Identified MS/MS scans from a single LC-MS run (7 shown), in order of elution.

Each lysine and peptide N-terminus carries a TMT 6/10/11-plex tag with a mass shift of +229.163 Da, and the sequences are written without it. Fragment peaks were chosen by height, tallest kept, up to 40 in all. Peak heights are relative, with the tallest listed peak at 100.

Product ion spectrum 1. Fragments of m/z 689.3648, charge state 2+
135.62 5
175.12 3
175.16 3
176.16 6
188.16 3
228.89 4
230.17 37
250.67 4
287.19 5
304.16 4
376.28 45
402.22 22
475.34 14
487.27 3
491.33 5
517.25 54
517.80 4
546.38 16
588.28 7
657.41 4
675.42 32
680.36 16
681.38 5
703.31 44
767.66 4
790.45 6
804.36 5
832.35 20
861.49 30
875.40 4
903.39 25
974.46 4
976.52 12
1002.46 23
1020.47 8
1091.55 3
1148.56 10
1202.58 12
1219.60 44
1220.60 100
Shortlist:
* GDDADEAVK	99%
Error: -2.8 ppm
Neutral mass: 1376.715 Da
Peak assignments: {"cleaved tag": 230.17, "b(1)": 287.19, "y(1)": 376.28, "b(2)": 402.22, "y(2)": 475.34, "b(3)": 517.25, "y(3)": 546.38, "b(4)": 588.28, "y(4)-H2O": 657.41, "y(4)": 675.42, "parent-H2O^2": 680.36, "b(5)": 703.31, "y(5)": 790.45, "a(6)": 804.36, "b(6)": 832.35, "y(6)": 861.49, "a(7)": 875.40, "b(7)": 903.39, "a(8)": 974.46, "y(7)": 976.52, "b(8)": 1002.46, "y(8)": 1091.55}

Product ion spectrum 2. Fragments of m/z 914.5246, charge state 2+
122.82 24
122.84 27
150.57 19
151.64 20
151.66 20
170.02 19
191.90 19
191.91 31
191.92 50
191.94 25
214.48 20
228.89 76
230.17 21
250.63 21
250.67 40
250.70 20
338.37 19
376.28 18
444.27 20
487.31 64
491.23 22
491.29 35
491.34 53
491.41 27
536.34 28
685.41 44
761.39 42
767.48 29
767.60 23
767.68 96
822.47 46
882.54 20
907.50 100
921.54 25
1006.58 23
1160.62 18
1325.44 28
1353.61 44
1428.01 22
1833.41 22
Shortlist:
* DVIQHVPAYAEK	90%
Error: +2.7 ppm
Neutral mass: 1827.035 Da
Peak assignments: {"cleaved tag": 230.17, "y(1)": 376.28, "b(2)": 444.27, "y(2)-H2O": 487.31, "b(4)": 685.41, "b(5)": 822.47, "y(6)": 907.50, "b(6)": 921.54, "y(7)": 1006.58}

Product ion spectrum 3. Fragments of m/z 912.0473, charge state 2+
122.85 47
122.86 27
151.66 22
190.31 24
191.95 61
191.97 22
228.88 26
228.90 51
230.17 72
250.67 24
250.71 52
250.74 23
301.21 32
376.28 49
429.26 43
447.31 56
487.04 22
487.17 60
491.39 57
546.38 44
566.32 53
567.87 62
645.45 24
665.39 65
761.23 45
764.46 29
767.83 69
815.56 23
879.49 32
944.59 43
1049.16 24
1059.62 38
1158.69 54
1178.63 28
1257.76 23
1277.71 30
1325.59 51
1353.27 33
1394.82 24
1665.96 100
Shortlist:
* AQHVVDEGLVVAK	99%
Error: +4.5 ppm
Neutral mass: 1822.080 Da
Peak assignments: {"cleaved tag": 230.17, "b(1)": 301.21, "y(1)": 376.28, "b(2)": 429.26, "y(2)": 447.31, "y(3)": 546.38, "b(3)": 566.32, "y(4)": 645.45, "b(4)": 665.39, "b(5)": 764.46, "y(6)": 815.56, "b(6)": 879.49, "y(7)": 944.59, "y(8)": 1059.62, "y(9)": 1158.69, "b(9)": 1178.63, "y(10)": 1257.76, "b(10)": 1277.71, "y(11)": 1394.82}

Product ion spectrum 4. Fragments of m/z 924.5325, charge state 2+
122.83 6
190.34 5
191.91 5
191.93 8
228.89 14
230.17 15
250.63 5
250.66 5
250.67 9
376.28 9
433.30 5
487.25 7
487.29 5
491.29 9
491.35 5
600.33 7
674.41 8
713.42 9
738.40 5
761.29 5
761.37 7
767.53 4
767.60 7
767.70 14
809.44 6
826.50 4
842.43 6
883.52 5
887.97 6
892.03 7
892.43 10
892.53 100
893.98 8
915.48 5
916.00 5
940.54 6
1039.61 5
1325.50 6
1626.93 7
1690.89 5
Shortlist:
* GQGQIINVASM(+15.99)AGK	90%
Error: +8.9 ppm
Neutral mass: 1847.050 Da
Peak assignments: {"cleaved tag": 230.17, "y(1)": 376.28, "y(2)": 433.30, "b(4)": 600.33, "y(5)-CH4SO": 674.41, "b(5)": 713.42, "y(5)": 738.40, "y(6)": 809.44, "b(6)": 826.50, "parent-CH4SO^2": 892.53, "b(7)": 940.54, "b(8)": 1039.61}

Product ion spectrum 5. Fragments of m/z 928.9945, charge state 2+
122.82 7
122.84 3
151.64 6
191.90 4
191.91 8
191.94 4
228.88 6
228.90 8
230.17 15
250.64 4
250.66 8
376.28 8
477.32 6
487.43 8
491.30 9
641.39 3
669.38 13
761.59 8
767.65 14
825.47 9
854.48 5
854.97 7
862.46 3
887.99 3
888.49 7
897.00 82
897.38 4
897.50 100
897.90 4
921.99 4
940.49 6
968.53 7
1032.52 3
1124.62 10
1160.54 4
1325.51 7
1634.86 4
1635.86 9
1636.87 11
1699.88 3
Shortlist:
* M(+15.99)QLDAIDANYTK	90%
Error: -0.6 ppm
Neutral mass: 1855.974 Da
Peak assignments: {"cleaved tag": 230.17, "y(1)": 376.28, "y(2)": 477.32, "b(4)-CH4SO": 669.38, "y(5)": 825.47, "parent-CH4SO^2": 897.00, "parent-CH4SO^2 M+1": 897.50, "y(6)": 940.49, "b(7)-CH4SO": 968.53, "b(7)": 1032.52, "y(8)": 1124.62}

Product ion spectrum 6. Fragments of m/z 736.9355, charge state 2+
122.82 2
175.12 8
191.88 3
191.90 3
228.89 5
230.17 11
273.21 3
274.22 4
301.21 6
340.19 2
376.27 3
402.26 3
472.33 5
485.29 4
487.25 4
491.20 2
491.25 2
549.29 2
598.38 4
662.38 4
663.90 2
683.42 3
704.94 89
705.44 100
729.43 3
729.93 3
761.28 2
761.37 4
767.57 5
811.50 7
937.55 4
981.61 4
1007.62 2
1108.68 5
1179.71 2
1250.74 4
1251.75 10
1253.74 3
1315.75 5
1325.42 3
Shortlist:
* ATM(+15.99)LPLEVVVR	90%
Error: -4.8 ppm
Neutral mass: 1471.856 Da
Peak assignments: {"y(1)": 175.12, "cleaved tag": 230.17, "a(1)": 273.21, "b(1)": 301.21, "b(2)": 402.26, "y(4)": 472.33, "b(3)-CH4SO": 485.29, "b(3)": 549.29, "b(4)-CH4SO": 598.38, "b(4)": 662.38, "parent-CH4SO^2": 704.94, "parent-CH4SO^2 M+1": 705.44, "y(7)": 811.50, "b(7)-CH4SO": 937.55, "y(9)-CH4SO": 1007.62, "y(10)-CH4SO": 1108.68}

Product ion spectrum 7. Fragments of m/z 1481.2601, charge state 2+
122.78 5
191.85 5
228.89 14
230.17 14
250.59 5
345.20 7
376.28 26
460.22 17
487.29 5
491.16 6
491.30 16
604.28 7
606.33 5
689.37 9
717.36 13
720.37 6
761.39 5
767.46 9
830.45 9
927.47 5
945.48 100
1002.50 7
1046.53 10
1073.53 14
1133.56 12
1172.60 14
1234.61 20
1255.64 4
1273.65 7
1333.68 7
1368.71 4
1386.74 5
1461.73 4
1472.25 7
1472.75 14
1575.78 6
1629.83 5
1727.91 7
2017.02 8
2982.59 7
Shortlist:
* DDSGILDGAVTLNQVTSTPQNDDK	99%
Error: +2.6 ppm
Neutral mass: 2960.506 Da
Peak assignments: {"cleaved tag": 230.17, "b(1)": 345.20, "y(1)": 376.28, "b(2)": 460.22, "y(2)": 491.30, "b(4)": 604.28, "y(3)": 606.33, "a(5)": 689.37, "b(5)": 717.36, "y(4)": 720.37, "b(6)": 830.45, "b(7)-H2O": 927.47, "b(7)": 945.48, "b(8)": 1002.50, "y(7)": 1046.53, "b(9)": 1073.53, "y(8)": 1133.56, "b(10)": 1172.60, "y(9)": 1234.61, "b(11)-H2O": 1255.64, "b(11)": 1273.65, "y(10)": 1333.68, "b(12)-H2O": 1368.71, "b(12)": 1386.74, "y(11)": 1461.73, "parent-H2O^2": 1472.25, "parent-NH3^2": 1472.75, "y(12)": 1575.78, "b(15)": 1727.91, "b(18)": 2017.02}

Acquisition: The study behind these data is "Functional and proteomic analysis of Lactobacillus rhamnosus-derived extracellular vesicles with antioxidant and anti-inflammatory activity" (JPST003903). Species sampled: Lacticaseibacillus rhamnosus. Sample conditions: strain: BS-Pro-8 (KCTC 15876BP); material: bacterial vesicles (extracellular vesicles and cell-derived vesicles, pooled); method: TMT 6-plex, nano-LC C18, Orbitrap Exploris 480; tmt channels: extracellular vesicles and cell-derived vesicles. Enzyme: trypsin. MS2 fragmentation method: HCD.